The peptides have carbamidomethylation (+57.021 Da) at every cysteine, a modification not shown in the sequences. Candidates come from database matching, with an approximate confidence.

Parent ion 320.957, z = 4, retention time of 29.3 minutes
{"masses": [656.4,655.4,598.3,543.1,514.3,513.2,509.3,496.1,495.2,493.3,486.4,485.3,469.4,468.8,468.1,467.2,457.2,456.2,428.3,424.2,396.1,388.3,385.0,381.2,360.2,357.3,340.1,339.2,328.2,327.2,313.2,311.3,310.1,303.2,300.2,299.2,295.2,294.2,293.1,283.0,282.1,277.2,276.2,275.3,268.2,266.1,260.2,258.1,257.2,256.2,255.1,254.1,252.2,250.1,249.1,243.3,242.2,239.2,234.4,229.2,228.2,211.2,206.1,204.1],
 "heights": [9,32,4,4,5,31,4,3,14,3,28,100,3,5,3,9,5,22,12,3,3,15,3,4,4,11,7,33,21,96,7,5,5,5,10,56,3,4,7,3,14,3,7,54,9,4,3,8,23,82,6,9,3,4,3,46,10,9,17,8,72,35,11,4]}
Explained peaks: 228.2 a2 | 243.3 y4²⁺ | 256.2 b2 | 275.3 y2 | 299.2 a3 | 327.2 b3 | 388.3 y3 | 456.2 b4 | 457.2 b4 iso1 | 467.2 y4-H2O | 468.1 y4-H2O iso1 | 485.3 y4 | 486.4 y4 iso1 | 513.2 b5 or y10²⁺ | 598.3 y5 | 655.4 y6 | 656.4 y6 iso1
Leading candidate: RVAEGLGLPIKK
Assignment confidence: 99%
Modifications: none | Monoisotopic mass: 1279.7976 Da | Share of listed intensity explained: 64% | From protein: Vegetative catalase (katA, P26901) | Location: 470-481 | Taxon: Bacillus subtilis | Measured neutral mass: 1279.799 Da | Residues the ladder does not order: R1-V2, G5-L6

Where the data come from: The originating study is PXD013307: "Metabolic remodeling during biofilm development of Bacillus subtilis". The sample was sourced from Bacillus subtilis subsp. subtilis NCIB 3610 = ATCC 6051 = DSM 10. Sample details: strain: NCIB 3610; material: pellicle biofilm cells; time: 28 h. Digestion enzyme: trypsin. Fragmentation | HCD. Fragments were measured at unit resolution, so match them within 0.5 m/z.